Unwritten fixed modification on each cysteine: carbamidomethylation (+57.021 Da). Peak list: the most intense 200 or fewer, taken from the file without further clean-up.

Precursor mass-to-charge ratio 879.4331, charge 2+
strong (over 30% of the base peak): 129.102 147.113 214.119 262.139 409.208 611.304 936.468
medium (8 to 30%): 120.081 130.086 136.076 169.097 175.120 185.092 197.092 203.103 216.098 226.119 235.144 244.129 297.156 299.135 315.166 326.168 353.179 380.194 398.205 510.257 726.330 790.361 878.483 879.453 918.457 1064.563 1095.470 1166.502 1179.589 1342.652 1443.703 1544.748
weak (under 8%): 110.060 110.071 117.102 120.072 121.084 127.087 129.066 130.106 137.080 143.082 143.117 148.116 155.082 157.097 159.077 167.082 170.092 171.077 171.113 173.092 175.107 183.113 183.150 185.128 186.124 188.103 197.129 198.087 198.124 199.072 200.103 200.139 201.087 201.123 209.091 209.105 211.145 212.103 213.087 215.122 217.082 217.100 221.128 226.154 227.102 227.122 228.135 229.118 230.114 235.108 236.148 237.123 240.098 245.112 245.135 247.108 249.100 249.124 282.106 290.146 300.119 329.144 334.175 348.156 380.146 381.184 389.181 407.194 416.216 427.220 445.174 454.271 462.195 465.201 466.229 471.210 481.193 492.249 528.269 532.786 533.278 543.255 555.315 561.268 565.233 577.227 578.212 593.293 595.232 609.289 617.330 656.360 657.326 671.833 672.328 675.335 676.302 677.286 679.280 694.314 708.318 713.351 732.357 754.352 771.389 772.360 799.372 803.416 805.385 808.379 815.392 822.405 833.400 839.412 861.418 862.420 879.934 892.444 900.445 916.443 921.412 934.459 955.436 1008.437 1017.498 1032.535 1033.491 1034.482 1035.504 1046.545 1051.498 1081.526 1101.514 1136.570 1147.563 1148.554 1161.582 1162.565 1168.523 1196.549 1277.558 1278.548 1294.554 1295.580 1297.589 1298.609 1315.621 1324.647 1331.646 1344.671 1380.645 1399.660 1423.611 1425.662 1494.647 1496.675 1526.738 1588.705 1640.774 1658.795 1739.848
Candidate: VNTTYDKPIDTTFDK [near certain, 99%]
Precursor mass error: -0.2 ppm; Matched intensity: 67%; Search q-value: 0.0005; Precursor neutral mass: 1756.852 Da
What each peak is: 120.081 [Imm-F]; 121.084 [Imm-F M+1]; 129.102 [y1-H2O]; 130.086 [y1-NH3]; 130.106 [y1-H2O M+1]; 136.076 [Imm-Y]; 137.080 [Imm-Y M+1]; 147.113 [y1]; 148.116 [y1 M+1]; 175.107 [int. TT-CO]; 183.150 [int. PI-CO]; 185.092 [int. TT-H2O]; 186.124 [a2]; 188.103 [int. NT-CO]; 197.092 [b2-NH3]; 198.087 [int. NT-H2O]; 199.072 [int. DT-H2O]; 201.123 [int. ID-CO]; 203.103 [int. TT]; 211.145 [int. PI]; 214.119 [b2]; 215.122 [b2 M+1]; 216.098 [int. NT]; 217.082 [int. DT]; 217.100 [int. NT M+1]; 221.128 [int. TF-CO]; 226.154 [int. KP]; 229.118 [int. ID]; 244.129 [y2-H2O]; 245.112 [y2-NH3]; 245.135 [y2-H2O M+1]; 249.124 [int. TF]; 262.139 [y2]; 297.156 [b3-H2O]; 315.166 [b3]; 326.168 [int. PID]; 380.146 [int. TYD]; 398.205 [b4-H2O]; 407.194 [int. YDK]; 409.208 [y3]; 416.216 [b4]; 427.220 [int. PIDT]; 465.201 [int. DTTF]; 481.193 [int. TTYD]; 492.249 [y4-H2O]; 510.257 [y4]; 528.269 [int. PIDTT]; 532.786 [y9++]; 561.268 [b5-H2O]; 593.293 [y5-H2O]; 611.304 [y5]; 671.833 [y11++]; 672.328 [y11++ M+1]; 675.335 [b12++]; 708.318 [y6-H2O]; 713.351 [y12-H2O++]; 726.330 [y6]; 822.405 [b7]; 839.412 [y7]; 918.457 [y8-H2O]; 936.468 [y8]; 1032.535 [b9]; 1046.545 [y9-H2O]; 1064.563 [y9]; 1147.563 [b10]; 1161.582 [y10-H2O]; 1162.565 [y10-NH3]; 1179.589 [y10]; 1324.647 [y11-H2O]; 1331.646 [b12-H2O]; 1342.652 [y11]; 1443.703 [y12]; 1526.738 [y13-H2O]; 1544.748 [y13]; 1640.774 [y14-H2O]; 1658.795 [y14]

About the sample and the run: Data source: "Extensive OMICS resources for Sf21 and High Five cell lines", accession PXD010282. The study covers Spodoptera frugiperda and Trichoplusia ni. Recorded for this sample: strain: Sf21; material: cells; extract: tryptic peptides, high pH reversed-phase prefractionated; method: MaxQuant Andromeda peak list, HCD FTMS. Digestion was done with trypsin. Multiply charged fragments may be listed at their singly charged m/z, since the data were charge-deconvoluted.